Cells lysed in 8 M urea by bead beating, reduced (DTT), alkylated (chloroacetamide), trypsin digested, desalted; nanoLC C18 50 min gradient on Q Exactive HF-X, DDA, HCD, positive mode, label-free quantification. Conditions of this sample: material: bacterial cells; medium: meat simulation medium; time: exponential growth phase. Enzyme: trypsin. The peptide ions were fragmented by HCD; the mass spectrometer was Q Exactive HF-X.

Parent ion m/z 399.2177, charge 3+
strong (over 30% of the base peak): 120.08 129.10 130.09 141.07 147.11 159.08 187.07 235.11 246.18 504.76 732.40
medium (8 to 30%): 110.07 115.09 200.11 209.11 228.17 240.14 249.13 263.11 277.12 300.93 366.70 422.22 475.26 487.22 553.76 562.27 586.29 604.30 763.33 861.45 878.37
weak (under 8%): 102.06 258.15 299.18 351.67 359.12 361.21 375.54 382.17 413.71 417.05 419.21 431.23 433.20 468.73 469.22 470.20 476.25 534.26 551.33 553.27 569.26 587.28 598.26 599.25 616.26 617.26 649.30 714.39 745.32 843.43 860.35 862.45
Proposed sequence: AHVAEHGYALK, 0.90
Elemental formula: C54H82N16O15
Calculated mass: 1194.6146 Da
Intensity explained: 21%
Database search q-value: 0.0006
Species: Carnobacterium maltaromaticum
Measured neutral mass: 1194.631 Da
Stretches of unproven order: V3-H6
Peak labels: y1 at 147.11, y5 at 551.33, y10³⁺ at 375.54, b2 at 209.11, b7²⁺ at 351.67, b8²⁺ at 433.20, b9²⁺ at 468.73, y1-H2O at 129.10, y1-NH3 at 130.09, immonium E at 102.06, immonium H at 110.07
Looks chimeric with: ADFEKENDVK, charge 3, m/z 398.87; its peaks: b2 at 187.07, y2 at 246.18, y3 at 361.21, y4 at 475.26, y5 at 604.30, y6 at 732.40